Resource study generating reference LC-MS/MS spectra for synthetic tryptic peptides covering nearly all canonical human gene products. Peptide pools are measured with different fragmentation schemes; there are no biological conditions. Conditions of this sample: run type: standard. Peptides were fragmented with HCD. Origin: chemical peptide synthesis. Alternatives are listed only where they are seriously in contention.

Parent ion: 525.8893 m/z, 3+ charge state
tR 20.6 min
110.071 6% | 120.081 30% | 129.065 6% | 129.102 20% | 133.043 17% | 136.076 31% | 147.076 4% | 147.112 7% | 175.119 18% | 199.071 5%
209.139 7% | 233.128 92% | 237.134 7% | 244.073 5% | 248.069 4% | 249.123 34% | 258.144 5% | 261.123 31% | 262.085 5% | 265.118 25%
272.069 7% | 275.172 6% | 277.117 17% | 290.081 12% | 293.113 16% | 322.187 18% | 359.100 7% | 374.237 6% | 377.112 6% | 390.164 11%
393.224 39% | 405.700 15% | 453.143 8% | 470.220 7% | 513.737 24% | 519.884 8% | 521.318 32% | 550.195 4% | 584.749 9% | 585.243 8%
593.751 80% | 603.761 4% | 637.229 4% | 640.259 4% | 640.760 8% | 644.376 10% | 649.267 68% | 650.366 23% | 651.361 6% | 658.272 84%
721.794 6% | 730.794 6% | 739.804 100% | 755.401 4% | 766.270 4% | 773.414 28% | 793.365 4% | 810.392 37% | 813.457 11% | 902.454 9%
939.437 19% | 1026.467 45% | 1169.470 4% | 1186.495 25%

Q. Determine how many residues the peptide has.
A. 12 residues.

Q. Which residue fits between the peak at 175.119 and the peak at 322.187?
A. With a residue mass of 147.068, phenylalanine (F) matches the gap of 147.068.

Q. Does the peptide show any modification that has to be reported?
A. Yes. To report: carbamidomethylation on C4 and carbamidomethylation on C7.

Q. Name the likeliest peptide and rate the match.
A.
1. PYEC[Carbamidomethyl]SEC[Carbamidomethyl]EKAFR (secure)

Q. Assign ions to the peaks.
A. 120.081 imm F; 133.043 imm C(cam); 136.076 imm Y; 175.119 y1; 233.128 a2; 248.069 int C[Carbamidomethyl]S; 258.144 int EK; 261.123 b2; 262.085 int EC[Carbamidomethyl]-28; 265.118 int YE-28; 272.069 int EC[Carbamidomethyl]-18; 290.081 int EC[Carbamidomethyl]; 293.113 int YE; 322.187 y2; 359.100 int EC[Carbamidomethyl]S-18; 377.112 int EC[Carbamidomethyl]S; 390.164 b3; 393.224 y3; 405.700 y6^2+; 453.143 int YEC[Carbamidomethyl]; 470.220 y7^2+; 513.737 y8^2+; 519.884 prec-18^3+; 521.318 y4; 550.195 b4; 584.749 y9-18^2+; 585.243 y9-17^2+; 593.751 y9^2+; 637.229 b5; 649.267 y10-18^2+; 650.366 y5; 658.272 y10^2+; 730.794 y11-18^2+; 739.804 y11^2+; 766.270 b6; 793.365 y6-17; 810.392 y6; 939.437 y7; 1026.467 y8; 1169.470 y9-17; 1186.495 y9

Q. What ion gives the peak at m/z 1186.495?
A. You are looking at y9 at m/z 1186.495, which corresponds to the last 9 residues (CSECEKAFR), charge 1+.

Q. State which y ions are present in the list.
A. y1, y2, y3, y4, y5, y6, y7, y8, y9, y10 and y11.

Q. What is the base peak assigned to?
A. Ion: y11^2+. m/z: 739.804. Corresponds to the last 11 residues (YECSECEKAFR), charge 2+.